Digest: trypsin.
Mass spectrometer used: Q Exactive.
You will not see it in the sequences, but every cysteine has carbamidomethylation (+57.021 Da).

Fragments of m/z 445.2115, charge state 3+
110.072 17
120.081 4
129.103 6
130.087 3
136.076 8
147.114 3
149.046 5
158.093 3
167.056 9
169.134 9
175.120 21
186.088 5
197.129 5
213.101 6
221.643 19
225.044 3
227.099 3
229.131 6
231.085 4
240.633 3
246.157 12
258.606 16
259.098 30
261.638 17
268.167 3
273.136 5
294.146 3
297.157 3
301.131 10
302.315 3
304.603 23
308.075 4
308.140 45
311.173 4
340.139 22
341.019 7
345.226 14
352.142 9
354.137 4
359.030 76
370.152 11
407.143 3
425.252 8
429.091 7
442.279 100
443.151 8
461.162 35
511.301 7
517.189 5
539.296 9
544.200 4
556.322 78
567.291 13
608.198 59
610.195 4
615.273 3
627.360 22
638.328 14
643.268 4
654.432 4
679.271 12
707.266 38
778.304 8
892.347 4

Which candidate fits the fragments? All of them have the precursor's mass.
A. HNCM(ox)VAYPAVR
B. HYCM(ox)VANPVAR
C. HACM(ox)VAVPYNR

B. Matches (b and y ions) = 5 for A, 16 for B and 1 for C.

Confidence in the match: confident, 99%
Fragment ions: 110.072 (Imm-H); 136.076 (Imm-Y); 158.093 (y1-NH3); 169.134 (int(PV-CO)); 175.120 (y1); 186.088 (int(AN)); 197.129 (int(PV)); 221.643 (y4^2); 229.131 (y2-NH3); 231.085 (b3^2); 246.157 (y2); 268.167 (int(PVA)); 273.136 (a2); 301.131 (b2); 304.603 (b4^2); 308.075 (int(CM(ox))); 311.173 (int(NPV)); 345.226 (y3); 354.137 (b5^2); 407.143 (int(CM(ox)V)); 425.252 (y4-NH3); 442.279 (y4); 443.151 (b3-H2O); 461.162 (b3); 539.296 (y5-NH3); 544.200 (b4-CH4SO); 556.322 (y5); 608.198 (b4); 627.360 (y6); 643.268 (b5-CH4SO); 679.271 (a5); 707.266 (b5); 778.304 (b6); 892.347 (b7)